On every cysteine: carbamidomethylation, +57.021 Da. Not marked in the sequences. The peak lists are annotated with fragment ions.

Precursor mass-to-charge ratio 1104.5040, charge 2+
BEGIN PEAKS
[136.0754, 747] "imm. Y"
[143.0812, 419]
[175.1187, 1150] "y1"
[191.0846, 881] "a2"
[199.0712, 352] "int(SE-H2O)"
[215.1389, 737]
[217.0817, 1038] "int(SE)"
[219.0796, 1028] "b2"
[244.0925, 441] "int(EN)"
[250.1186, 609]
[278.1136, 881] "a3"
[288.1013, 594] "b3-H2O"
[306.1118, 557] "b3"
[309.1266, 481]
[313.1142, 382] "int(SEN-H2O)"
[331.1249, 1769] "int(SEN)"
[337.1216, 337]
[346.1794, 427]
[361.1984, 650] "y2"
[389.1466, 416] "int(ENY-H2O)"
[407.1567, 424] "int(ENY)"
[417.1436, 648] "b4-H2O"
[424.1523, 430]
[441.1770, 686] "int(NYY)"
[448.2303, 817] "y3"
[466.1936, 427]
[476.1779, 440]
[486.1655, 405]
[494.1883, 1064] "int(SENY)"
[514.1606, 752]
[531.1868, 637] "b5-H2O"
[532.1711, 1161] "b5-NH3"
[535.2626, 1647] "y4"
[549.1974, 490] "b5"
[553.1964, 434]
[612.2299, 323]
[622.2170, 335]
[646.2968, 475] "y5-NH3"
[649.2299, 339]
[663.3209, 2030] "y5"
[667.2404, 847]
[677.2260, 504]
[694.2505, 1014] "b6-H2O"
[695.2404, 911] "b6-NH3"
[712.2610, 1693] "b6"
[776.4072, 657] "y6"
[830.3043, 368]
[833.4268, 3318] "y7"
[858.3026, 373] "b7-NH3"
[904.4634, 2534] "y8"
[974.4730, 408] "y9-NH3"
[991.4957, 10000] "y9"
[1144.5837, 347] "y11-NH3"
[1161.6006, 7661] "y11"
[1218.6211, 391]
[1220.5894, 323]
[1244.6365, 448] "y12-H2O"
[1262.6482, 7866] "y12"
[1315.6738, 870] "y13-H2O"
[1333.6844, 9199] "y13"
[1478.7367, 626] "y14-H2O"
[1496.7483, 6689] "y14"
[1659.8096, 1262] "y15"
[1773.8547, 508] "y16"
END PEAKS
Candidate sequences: {"SMSENYYATGLSAGIQSSWR": "low", "SMSENYYATGISAGIQSSWR": "low"}
The sequence fits with Ile and with Leu.

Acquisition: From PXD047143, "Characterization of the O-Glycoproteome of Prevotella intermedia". Sample from Prevotella intermedia ATCC 25611 = DSM 20706. Prevotella intermedia was fractionated into membrane, soluble, detergent-extracted inner membrane and outer membrane vesicle samples to characterise its O-glycoproteome. Some membrane and vesicle samples were partially deglycosylated with trifluoromethanesulfonic acid. Proteins were separated by SDS-PAGE into 12 gel segments, digested and analysed by LC-MS/MS. Cells lysed and fractionated; SDS-PAGE into 12 gel segments, in-gel trypsin digestion; Dionex UHPLC with Orbitrap Fusion Lumos, FAIMS, HCD/CID/ETD/EThcD. Sample conditions: strain: ATCC 25611. Digestion protease: trypsin. MS instrument: Orbitrap Fusion Lumos.